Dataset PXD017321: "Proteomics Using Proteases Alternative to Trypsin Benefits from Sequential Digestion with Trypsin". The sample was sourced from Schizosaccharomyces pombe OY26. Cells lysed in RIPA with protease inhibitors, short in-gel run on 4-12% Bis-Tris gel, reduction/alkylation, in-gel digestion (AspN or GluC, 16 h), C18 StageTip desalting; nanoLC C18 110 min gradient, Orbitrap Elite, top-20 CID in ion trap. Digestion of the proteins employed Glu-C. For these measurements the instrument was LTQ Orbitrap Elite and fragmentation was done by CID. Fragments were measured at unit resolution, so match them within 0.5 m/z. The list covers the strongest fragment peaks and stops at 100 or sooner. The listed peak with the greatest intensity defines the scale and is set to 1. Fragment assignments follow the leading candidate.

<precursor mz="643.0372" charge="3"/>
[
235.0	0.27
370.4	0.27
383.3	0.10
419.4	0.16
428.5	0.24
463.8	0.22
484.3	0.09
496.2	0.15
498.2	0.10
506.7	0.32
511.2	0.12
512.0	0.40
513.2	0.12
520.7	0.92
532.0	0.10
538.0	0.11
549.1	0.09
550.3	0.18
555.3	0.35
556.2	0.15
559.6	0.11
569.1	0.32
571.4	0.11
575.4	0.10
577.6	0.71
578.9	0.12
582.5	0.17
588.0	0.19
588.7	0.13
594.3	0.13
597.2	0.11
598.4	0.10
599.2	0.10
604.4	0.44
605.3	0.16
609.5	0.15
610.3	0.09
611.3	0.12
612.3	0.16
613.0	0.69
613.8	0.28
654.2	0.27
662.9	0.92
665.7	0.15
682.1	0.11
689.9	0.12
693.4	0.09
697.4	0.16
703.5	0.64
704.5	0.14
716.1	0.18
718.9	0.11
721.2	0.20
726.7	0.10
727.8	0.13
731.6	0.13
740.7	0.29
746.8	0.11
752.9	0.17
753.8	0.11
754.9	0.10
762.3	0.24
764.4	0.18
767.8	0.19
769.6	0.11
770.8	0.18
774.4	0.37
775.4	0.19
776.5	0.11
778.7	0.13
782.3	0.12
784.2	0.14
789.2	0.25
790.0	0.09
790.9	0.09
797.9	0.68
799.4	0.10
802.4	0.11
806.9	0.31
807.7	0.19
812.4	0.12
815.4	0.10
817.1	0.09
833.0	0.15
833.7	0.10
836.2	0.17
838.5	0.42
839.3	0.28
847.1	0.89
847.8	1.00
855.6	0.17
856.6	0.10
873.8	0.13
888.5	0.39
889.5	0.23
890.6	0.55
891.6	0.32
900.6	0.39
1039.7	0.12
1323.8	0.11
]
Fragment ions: y2 +SE at 235.0 | y6 at 604.4 | y7 +V at 703.5 | y8 +A at 774.4 | y9 +N at 888.5 | y15^2+ at 778.7 | y16^2+ +D at 836.2 | b6 at 740.7 | b7 +D at 855.6 | b7^2+ at 428.5 | b8^2+ +A at 463.8 | b9 +L at 1039.7 | b9^2+ at 520.7 | b10^2+ +N at 577.6 | b11^2+ +A at 613.0 | b12 +V at 1323.8 | b13^2+ +K at 726.7 | b14^2+ +A at 762.3 | b15^2+ +A at 797.9 | b16^2+ +V at 847.1 | b17^2+ +S at 890.6 | y12^2+ or b17^3+ at 594.3 | y6 M+1 at 605.3 | y7 M+1 at 704.5 | y8 M+1 at 775.4 | b7 M+1 at 856.6 | y9 M+1 at 889.5
Putative IDs:
  KKDRIVDALNAVKAAVSE [very high, 99%]
PTMs: none
Formula: C83H147N25O27
Calculated monoisotopic mass: 1926.0898 Da
Error: -0.0 ppm
Matched intensity: 41%
Backbone bonds with an ion: 14 of 17
Measured neutral mass: 1926.090 Da